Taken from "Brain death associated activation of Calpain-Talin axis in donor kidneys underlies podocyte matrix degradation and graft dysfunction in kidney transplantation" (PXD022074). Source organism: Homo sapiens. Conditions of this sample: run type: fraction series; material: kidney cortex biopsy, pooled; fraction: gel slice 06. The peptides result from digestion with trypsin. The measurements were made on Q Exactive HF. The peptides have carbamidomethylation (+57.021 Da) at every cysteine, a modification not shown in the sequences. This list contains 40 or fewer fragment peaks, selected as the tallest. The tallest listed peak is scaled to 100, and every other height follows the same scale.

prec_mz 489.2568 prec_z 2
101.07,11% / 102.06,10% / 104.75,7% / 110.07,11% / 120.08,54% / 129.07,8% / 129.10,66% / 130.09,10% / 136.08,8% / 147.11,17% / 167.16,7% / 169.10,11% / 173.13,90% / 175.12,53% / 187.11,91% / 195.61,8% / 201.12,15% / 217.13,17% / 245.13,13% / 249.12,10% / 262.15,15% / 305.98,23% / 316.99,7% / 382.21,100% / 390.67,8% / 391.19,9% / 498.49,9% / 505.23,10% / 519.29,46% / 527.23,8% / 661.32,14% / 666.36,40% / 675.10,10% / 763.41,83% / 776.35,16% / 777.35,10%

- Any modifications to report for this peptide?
  No, there is none to report.

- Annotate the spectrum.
  175.12 (y(1) +R), 262.15 (y(2) +S), 391.19 (y(3) +E), 519.29 (y(4) +K), 666.36 (y(5) +F), 763.41 (y(6) +P), 382.21 (y(6)^2), 187.11 (a(2)), 217.13 (int PF-CO), 245.13 (int PF), 102.06 (imm. E), 120.08 (imm. F)

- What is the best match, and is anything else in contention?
  DVPFKESR [99%]

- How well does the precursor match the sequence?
  The calculated m/z equals 489.2562; accordingly, the error equals +1.3 ppm.

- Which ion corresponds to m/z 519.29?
  The ion observed at m/z 519.29 is y(4). It represents the last 4 residues (KESR), charge 1+.